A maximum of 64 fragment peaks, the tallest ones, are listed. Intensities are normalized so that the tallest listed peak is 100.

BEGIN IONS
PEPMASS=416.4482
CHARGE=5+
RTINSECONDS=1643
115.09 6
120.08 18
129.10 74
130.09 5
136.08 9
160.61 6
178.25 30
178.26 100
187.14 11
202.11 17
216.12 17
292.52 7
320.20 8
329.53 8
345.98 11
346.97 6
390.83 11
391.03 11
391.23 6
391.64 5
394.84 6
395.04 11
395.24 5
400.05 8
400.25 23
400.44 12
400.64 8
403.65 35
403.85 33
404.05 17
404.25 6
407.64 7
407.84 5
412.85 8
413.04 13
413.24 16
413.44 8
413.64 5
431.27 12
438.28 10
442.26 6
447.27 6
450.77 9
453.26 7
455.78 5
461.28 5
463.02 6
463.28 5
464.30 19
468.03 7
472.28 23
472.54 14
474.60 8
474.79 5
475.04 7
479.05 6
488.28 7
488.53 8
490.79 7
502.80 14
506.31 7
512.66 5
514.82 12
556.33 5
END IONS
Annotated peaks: y3 at 431.27, y7++ at 464.30, y8++ at 514.82, b4 at 472.28, b11+++ at 474.60, y1-H2O at 129.10, y1-NH3 at 130.09, y7-NH3++ at 455.78, y8-NH3++ at 506.31, a2 at 187.14, p-CH4SO^5 at 403.65, p-H2O^5 at 412.85, p-NH3^5 at 413.04, imm(F) at 120.08, p-CH4SO^5 isotope at 403.85, p-CH4SO^5 2nd isotope at 404.05, p-CH4SO^5 3rd isotope at 404.25, p-NH3^5 isotope at 413.24, p-NH3^5 2nd isotope at 413.44, p-NH3^5 3rd isotope at 413.64
Peptide: TIRTRKFM(ox)TNRLLQRK, 90%
Theoretical neutral mass: 2077.2055 Da | Precursor mass error: -0.4 ppm | Share of listed intensity explained: 41% | Bonds covered: 5 of 15 | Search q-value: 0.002 | Protein match: Small ribosomal subunit protein eS24 (RPS24, P62847) | Neutral mass: 2077.205 Da

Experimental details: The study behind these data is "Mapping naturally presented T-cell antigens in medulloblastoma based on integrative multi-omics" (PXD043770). Sampled organism(s): Homo sapiens. The sample: material: brain tumor tissue; clinical group: medulloblastoma; extract: HLA class II immunoprecipitation (Tü39 and L243). Measurement was carried out with no protease digestion. Spectra were acquired by HCD fragmentation; the instrument was Orbitrap Fusion Lumos.